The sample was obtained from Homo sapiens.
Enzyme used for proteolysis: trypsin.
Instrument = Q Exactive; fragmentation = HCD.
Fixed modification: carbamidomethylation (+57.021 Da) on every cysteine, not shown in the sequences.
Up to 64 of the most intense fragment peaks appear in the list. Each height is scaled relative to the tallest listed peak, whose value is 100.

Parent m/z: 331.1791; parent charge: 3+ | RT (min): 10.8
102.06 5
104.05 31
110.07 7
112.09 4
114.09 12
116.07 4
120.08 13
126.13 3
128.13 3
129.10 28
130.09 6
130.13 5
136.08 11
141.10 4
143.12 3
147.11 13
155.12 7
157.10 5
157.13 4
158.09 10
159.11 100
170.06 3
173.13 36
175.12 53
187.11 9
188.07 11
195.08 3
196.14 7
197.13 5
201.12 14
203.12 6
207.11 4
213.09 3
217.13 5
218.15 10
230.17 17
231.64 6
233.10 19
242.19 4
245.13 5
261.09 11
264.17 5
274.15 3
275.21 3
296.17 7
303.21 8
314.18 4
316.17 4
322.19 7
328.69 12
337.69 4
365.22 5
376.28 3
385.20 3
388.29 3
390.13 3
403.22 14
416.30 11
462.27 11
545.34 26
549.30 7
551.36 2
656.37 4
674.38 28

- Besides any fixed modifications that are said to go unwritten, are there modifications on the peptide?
  No.

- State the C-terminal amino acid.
  R, that is, arginine.

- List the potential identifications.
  {"SVMEELKR": "99%"}

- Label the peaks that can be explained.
  102.06 imm(E) | 104.05 imm(M) | 112.09 imm(R-NH3) | 158.09 y1-NH3 | 159.11 a2 | 175.12 y1 | 187.11 b2 | 233.10 internal ME-CO | 242.19 internal LK | 261.09 internal ME | 264.17 y4-H2O++ | 303.21 y2 | 328.69 y5-H2O++ | 337.69 y5++ | 390.13 internal MEE | 403.22 y6++ | 416.30 y3 | 545.34 y4 | 656.37 y5-H2O | 674.38 y5

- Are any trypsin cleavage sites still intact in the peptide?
  Count: 1. Location: after K7.

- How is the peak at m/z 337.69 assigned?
  The ion observed at m/z 337.69 is y5++. It represents the last 5 residues (EELKR), charge 2+.